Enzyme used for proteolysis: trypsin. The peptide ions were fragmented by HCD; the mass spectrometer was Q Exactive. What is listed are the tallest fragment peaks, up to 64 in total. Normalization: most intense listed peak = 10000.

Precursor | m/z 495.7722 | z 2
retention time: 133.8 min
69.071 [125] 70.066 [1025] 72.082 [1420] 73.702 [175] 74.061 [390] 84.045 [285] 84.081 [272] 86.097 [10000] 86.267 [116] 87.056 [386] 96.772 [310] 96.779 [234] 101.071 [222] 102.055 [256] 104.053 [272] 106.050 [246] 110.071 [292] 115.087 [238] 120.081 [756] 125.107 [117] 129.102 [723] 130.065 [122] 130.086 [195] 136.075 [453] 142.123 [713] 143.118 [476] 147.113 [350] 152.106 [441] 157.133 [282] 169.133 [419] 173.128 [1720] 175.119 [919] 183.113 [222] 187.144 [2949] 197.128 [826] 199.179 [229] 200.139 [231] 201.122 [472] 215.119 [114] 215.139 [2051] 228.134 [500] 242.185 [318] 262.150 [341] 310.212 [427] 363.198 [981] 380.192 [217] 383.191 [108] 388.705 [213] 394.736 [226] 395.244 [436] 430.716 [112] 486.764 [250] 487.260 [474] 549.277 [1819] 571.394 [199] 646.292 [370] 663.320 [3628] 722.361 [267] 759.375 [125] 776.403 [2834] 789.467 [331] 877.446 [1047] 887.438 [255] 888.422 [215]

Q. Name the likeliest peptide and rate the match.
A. LTINWTSR [99%]

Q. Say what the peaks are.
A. 74.06 = imm. T, 86.10 = imm. L/I, 87.06 = imm. N, 175.12 = y1, 187.14 = a2, 197.13 = b2-H2O, 200.14 = IN-CO internal, 215.14 = b2, 228.13 = IN internal, 262.15 = y2, 310.21 = b3-H2O, 363.20 = y3, 380.19 = y6-NH3²⁺, 388.71 = y6²⁺, 430.72 = y7-NH3²⁺, 486.76 = prec-H2O²⁺, 487.26 = prec-NH3²⁺, 549.28 = y4, 646.29 = y5-NH3, 663.32 = y5, 759.38 = y6-NH3, 776.40 = y6, 877.45 = y7

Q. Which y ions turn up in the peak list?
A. y1, y2, y3, y4, y5, y6 and y7.

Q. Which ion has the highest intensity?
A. The peak at m/z 86.097 is imm. L/I: the immonium ion of leucine or isoleucine.

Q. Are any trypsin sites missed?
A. Count: 0.